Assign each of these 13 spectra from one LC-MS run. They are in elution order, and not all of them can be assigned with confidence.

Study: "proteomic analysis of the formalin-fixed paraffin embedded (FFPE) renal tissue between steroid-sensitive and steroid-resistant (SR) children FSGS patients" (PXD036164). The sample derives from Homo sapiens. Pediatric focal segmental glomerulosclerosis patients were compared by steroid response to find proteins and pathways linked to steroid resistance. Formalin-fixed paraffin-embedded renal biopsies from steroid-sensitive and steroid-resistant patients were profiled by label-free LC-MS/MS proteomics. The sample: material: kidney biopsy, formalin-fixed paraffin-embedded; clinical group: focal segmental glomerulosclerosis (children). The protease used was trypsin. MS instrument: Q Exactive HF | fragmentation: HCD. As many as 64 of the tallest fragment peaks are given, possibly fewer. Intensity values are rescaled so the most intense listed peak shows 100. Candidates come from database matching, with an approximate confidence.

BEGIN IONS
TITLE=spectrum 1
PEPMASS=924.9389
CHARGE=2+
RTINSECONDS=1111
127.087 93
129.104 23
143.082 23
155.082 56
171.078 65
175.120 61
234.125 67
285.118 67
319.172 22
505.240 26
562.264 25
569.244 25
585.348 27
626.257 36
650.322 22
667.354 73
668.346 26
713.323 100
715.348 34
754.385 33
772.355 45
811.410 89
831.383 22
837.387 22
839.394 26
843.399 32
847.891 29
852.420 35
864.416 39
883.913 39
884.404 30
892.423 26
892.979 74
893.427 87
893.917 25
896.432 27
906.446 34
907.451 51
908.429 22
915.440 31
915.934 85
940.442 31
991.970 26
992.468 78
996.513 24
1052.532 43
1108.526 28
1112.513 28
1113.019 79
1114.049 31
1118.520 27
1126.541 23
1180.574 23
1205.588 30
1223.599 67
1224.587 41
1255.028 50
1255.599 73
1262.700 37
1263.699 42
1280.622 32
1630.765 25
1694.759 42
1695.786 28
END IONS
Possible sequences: unknown

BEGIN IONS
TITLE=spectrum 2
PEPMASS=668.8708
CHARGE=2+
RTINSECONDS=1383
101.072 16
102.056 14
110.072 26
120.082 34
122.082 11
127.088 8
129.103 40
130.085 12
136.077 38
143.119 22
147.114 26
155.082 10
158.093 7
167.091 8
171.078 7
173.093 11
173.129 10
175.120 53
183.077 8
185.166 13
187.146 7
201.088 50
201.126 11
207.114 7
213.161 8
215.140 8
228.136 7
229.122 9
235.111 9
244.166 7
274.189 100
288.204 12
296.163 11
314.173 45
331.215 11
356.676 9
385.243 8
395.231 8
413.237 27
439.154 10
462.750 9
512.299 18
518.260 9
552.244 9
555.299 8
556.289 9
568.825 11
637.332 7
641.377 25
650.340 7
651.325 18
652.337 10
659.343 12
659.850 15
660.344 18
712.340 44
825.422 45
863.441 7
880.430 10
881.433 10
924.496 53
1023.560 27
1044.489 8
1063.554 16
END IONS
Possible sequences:
1. EALVVLH[Carbamidomethyl]EDVR: leaning, 75%
2. other: doubtful, 25%
Peaks accounted for: 102.056 a_1 | 110.072 imm(H) | 158.093 y_1-17 | 173.093 a_2 | 175.120 y_1 | 183.077 b_2-18 | 185.166 int(LV-28) | 201.088 b_2 | 213.161 int(LV) | 274.189 y_2 | 296.163 b_3-18 | 314.173 b_3 | 356.676 y_5(2+) | 395.231 b_4-18 | 413.237 b_4 | 462.750 y_7(2+) | 518.260 y_4 | 552.244 int(LH[Carbamidomethyl]ED) | 568.825 y_9(2+) | 660.344 parent-17(2+) | 712.340 y_5 | 825.422 y_6 | 924.496 y_7 | 1023.560 y_8 | 1063.554 b_9

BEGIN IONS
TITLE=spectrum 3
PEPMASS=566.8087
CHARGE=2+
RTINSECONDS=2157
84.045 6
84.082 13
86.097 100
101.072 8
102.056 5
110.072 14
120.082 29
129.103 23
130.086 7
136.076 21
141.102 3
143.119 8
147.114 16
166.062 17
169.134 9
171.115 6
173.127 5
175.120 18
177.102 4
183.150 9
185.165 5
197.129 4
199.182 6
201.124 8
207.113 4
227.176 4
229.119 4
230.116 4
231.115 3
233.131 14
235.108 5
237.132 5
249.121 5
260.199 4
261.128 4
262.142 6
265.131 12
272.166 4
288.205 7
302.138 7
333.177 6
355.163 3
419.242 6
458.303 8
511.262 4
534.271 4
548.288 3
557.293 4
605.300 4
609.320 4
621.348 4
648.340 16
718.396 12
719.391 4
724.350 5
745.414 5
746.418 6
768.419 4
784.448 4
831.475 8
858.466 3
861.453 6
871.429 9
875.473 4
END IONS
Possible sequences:
1. SDVLLE[Carbamidomethyl]PFR: leaning, 70%
2. other: doubtful, 30%
Peaks accounted for: 86.097 imm(L/I) | 120.082 imm(F) | 175.120 y_1 | 302.138 b_3 | 419.242 y_3 | 605.300 y_4 | 718.396 y_5 | 831.475 y_6

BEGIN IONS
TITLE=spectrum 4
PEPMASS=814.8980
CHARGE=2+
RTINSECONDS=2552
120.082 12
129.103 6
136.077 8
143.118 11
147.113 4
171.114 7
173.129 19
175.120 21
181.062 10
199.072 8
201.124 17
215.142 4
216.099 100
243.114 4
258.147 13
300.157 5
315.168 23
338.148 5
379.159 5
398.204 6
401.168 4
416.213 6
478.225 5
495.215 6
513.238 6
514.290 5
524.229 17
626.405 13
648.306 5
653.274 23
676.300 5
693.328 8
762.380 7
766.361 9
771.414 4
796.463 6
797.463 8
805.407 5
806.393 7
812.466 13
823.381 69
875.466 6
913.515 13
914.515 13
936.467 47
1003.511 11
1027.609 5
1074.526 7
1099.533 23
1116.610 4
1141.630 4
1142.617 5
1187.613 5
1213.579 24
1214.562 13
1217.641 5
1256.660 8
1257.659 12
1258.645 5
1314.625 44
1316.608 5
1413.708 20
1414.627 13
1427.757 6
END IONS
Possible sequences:
1. SQVTNYLGIEWM[Dioxidation]R: leaning, 75%
2. SQVTNYLGIEW[Dioxidation]MR: doubtful, 15%
These differ only in where the modification sits.
Peaks accounted for, taking the likeliest candidate: 136.077 imm(Y) | 143.118 int(LG-28) | 171.114 int(LG) | 173.129 int(VT-28) | 175.120 y_1 | 199.072 b_2-17 | 201.124 int(VT) | 216.099 b_2 | 300.157 int(GIE) | 315.168 b_3 | 338.148 y_2 | 398.204 b_4-18 | 416.213 b_4 | 513.238 b_5-17 | 524.229 y_3 | 653.274 y_4 | 676.300 b_6-17 | 693.328 b_6 | 762.380 y_12-18(2+) | 766.361 y_5 | 823.381 y_6 | 936.467 y_7 | 1099.533 y_8 | 1213.579 y_9 | 1314.625 y_10 | 1413.708 y_11

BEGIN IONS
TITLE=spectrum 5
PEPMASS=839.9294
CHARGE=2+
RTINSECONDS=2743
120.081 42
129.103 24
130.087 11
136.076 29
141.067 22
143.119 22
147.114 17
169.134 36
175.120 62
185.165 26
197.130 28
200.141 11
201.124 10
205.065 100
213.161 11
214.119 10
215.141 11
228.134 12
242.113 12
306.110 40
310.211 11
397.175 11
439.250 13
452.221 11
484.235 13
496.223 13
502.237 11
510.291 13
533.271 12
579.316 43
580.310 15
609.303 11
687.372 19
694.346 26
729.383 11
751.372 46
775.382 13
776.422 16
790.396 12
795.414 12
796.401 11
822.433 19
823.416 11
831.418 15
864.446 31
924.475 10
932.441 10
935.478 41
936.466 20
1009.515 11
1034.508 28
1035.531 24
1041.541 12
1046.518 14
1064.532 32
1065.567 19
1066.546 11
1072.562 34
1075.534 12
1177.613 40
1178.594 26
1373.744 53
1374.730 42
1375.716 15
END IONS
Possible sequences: no confident match

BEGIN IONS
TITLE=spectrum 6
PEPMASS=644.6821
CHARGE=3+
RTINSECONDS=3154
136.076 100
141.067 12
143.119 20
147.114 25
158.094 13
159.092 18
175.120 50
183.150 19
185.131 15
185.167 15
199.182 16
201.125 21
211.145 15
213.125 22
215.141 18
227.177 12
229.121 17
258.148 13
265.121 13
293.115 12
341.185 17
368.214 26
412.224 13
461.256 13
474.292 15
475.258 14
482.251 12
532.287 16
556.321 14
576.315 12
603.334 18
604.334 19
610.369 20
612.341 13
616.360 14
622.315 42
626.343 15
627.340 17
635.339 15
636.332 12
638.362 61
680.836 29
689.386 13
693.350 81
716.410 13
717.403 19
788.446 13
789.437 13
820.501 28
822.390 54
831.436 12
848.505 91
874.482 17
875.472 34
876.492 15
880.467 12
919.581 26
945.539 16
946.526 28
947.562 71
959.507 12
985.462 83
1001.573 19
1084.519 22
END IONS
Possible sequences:
1. RPK[Succinyl]GVPLVYEAFNWR: fairly confident, 85%
2. other: doubtful, 15%
Modified residues: succinylation on K3
Mass error: +9.9 ppm
Residues the ladder does not order: R1-V5, F12-W14
Peaks accounted for: 136.076 imm(Y) | 158.094 y_1-17 | 159.092 imm(W) | 175.120 y_1 | 183.150 int(PL-28) | 211.145 int(PL) | 265.121 int(YE-28) | 293.115 int(YE) | 368.214 b_6(2+) | 474.292 b_8(2+) | 610.369 a_5 | 622.315 y_4 | 638.362 b_5 | 693.350 y_5 | 717.403 b_6-18 | 822.390 y_6 | 831.436 y_13-17(2+) | 848.505 b_7 | 919.581 a_8 | 947.562 b_8 | 985.462 y_7 | 1084.519 y_8

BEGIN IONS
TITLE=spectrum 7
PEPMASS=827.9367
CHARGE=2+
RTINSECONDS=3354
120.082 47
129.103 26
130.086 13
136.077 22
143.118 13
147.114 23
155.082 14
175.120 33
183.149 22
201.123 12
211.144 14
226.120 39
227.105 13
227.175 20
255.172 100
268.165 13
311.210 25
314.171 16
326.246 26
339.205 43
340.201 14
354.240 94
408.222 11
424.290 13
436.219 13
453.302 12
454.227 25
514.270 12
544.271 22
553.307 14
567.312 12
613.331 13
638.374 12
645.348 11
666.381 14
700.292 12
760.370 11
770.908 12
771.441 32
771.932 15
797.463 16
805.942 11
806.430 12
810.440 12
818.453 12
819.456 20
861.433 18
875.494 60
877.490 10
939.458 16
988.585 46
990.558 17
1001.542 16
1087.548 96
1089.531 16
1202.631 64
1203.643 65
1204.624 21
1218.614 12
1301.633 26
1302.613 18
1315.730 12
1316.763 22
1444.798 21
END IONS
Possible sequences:
1. [Formyl]-LLVVDPETDEQLQK: fairly confident, 85%
2. other: doubtful, 15%
Modified residues: formylation on the N-terminus
Mass error: +7.7 ppm
Residues the ladder does not order: L1-L2, P6-E7, E10-Q13
Peaks accounted for: 129.103 y_1-18 | 130.086 y_1-17 | 147.114 y_1 | 227.175 a_2 | 255.172 b_2 | 314.171 int(VVD) | 326.246 a_3 | 354.240 b_3 | 453.302 b_4 | 544.271 y_9(2+) | 645.348 y_5 | 760.370 y_6 | 861.433 y_7 | 1087.548 y_9 | 1301.633 y_11

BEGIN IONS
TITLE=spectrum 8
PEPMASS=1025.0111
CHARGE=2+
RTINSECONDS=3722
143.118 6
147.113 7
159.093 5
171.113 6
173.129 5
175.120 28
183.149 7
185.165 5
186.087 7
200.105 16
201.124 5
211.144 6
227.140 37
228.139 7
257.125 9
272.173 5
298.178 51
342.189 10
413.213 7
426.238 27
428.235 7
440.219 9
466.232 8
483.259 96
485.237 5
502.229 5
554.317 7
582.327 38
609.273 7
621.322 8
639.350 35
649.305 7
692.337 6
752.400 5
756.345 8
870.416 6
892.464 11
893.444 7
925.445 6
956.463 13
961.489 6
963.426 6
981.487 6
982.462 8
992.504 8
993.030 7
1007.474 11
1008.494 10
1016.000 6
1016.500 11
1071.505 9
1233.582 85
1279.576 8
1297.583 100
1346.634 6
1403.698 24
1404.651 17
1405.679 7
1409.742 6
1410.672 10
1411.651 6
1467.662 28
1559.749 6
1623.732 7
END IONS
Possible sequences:
1. [Formyl]-VVAQGVGIPEDSIFTM[Oxidation]ADR: fairly confident, 90%
Modified residues: formylation on the N-terminus and oxidation on M16
Mass error: +9.4 ppm
Residues the ladder does not order: V1-V2, P9-D11, S12-I13, T15-D18
Peaks accounted for: 143.118 int(VA-28) | 171.113 int(VA) | 173.129 int(SI-28) | 175.120 y_1 | 183.149 int(IP-28) | 186.087 int(QG) | 200.105 int(AQ) | 201.124 int(SI) | 211.144 int(IP) | 227.140 b_2 | 257.125 int(AQG) | 298.178 b_3 | 426.238 b_4 | 466.232 b_5-17 | 483.259 b_5 | 582.327 b_6 | 609.273 y_5 | 639.350 b_7 | 692.337 y_6-64 | 756.345 y_6 | 892.464 y_8-64 | 956.463 y_8 | 1016.000 parent-18(2+) | 1016.500 parent-17(2+) | 1233.582 y_11-64 | 1279.576 y_11-18 | 1297.583 y_11 | 1403.698 y_13-64 | 1410.672 y_12

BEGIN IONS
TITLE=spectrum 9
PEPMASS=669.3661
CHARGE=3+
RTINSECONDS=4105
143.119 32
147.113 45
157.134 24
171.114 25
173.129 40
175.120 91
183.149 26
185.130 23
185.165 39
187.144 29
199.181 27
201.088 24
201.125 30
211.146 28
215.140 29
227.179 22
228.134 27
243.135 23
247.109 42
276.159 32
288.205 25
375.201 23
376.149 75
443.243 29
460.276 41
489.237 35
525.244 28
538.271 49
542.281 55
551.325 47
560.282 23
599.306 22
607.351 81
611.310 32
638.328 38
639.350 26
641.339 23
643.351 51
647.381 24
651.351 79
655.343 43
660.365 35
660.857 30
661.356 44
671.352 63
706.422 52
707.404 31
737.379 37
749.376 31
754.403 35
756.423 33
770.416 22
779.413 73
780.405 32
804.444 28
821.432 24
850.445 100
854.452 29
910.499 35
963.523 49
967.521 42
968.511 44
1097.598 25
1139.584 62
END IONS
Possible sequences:
1. LNAGE[Carbamidomethyl]IVIGDGGFVFALEK: tentative, 60%
2. [Carbamidomethyl]-LNAGEIVIGDGGFVFALEK: doubtful, 15%
3. other: doubtful, 25%
These differ only in where the modification sits.
Peaks accounted for, taking the likeliest candidate: 147.113 y_1 | 228.134 b_2 | 276.159 y_2 | 443.243 y_4-17 | 460.276 y_4 | 607.351 y_5 | 655.343 b_6 | 706.422 y_6 | 737.379 b_7-17 | 754.403 b_7 | 854.452 y_16(2+) | 910.499 y_8 | 967.521 y_9 | 1139.584 y_11

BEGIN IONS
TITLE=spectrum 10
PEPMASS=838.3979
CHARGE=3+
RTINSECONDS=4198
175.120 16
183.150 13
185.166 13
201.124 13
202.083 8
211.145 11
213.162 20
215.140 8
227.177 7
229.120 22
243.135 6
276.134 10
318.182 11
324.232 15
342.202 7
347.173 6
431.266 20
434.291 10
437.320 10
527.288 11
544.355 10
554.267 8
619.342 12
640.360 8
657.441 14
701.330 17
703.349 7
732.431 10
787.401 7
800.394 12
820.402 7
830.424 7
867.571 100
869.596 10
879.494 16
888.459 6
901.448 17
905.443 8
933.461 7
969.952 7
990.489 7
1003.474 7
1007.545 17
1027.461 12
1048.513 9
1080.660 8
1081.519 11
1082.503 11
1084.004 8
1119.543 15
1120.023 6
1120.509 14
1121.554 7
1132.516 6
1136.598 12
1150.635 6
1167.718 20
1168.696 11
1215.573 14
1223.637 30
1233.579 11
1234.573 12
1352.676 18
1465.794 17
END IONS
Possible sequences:
1. AGFALDEGIANPTDAFTVFYSER, carrying a sodium ion in place of a proton (+21.982 Da) at an undetermined site: fairly confident, 90%
Peaks accounted for: 175.120 y_1 | 276.134 b_3 | 347.173 b_4 | 554.267 y_4 | 701.330 y_5 | 800.394 y_6 | 901.448 y_7 | 969.952 y_17(2+) | 1027.461 y_18(2+) | 1048.513 y_8 | 1084.004 y_19(2+) | 1119.543 y_9 | 1234.573 y_10

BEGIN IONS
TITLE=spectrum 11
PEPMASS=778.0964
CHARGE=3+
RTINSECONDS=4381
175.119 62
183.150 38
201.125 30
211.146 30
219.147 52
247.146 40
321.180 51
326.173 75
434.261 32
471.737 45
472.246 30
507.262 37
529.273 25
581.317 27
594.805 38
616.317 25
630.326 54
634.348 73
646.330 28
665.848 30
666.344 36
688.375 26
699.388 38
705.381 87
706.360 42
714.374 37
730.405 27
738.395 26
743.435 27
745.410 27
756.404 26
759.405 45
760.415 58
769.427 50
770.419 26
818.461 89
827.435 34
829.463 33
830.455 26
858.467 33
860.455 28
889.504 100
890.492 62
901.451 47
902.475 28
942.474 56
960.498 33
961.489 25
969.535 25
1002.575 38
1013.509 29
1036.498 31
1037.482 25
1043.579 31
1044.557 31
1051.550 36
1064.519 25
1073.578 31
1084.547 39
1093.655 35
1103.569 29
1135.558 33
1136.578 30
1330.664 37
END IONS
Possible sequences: unidentified

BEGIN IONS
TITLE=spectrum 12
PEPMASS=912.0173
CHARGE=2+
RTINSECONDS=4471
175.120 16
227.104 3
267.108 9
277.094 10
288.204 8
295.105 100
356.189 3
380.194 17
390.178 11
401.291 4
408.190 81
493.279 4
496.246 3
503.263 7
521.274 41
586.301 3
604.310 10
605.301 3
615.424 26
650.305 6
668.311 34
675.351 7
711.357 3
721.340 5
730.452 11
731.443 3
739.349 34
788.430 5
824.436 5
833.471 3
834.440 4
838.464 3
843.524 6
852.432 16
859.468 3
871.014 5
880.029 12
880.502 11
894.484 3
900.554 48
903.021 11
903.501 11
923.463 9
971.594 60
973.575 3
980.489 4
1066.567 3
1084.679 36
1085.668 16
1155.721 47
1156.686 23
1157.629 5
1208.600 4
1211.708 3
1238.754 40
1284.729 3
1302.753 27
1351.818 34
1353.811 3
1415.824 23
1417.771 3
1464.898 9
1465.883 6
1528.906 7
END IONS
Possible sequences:
1. [Formyl]-EHLLM[Oxidation]ALAGIDTLLIR: fairly confident, 90%
Modified residues: formylation on the N-terminus and oxidation on M5
Mass error: +9.8 ppm
Residues the ladder does not order: E1-H2, T12-L13
Peaks accounted for: 175.120 y_1 | 267.108 a_2 | 277.094 b_2-18 | 288.204 y_2 | 295.105 b_2 | 380.194 a_3 | 390.178 b_3-18 | 401.291 y_3 | 408.190 b_3 | 493.279 a_4 | 503.263 b_4-18 | 521.274 b_4 | 604.310 b_5-64 | 615.424 y_5 | 650.305 b_5-18 | 668.311 b_5 | 675.351 b_6-64 | 711.357 a_6 | 721.340 b_6-18 | 730.452 y_6 | 739.349 b_6 | 788.430 b_7-64 | 824.436 a_7 | 843.524 y_7 | 852.432 b_7 | 859.468 b_8-64 | 900.554 y_8 | 903.501 parent-17(2+) | 923.463 b_8 | 971.594 y_9 | 980.489 b_9 | 1084.679 y_10 | 1155.721 y_11 | 1208.600 b_11 | 1238.754 y_12-64 | 1284.729 y_12-18 | 1302.753 y_12 | 1415.824 y_13 | 1528.906 y_14

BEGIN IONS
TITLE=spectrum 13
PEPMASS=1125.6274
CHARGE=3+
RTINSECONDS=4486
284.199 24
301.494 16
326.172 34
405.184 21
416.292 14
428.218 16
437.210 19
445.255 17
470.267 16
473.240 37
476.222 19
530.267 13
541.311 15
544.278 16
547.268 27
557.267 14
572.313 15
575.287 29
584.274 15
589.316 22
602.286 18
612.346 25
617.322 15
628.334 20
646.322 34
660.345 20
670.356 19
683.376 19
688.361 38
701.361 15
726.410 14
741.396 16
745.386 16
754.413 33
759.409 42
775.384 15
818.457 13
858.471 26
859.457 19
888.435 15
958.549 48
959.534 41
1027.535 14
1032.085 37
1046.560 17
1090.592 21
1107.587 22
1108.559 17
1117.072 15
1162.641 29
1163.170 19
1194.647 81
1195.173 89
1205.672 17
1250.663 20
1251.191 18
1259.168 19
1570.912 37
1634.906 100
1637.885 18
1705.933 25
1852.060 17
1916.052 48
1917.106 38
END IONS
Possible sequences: unassigned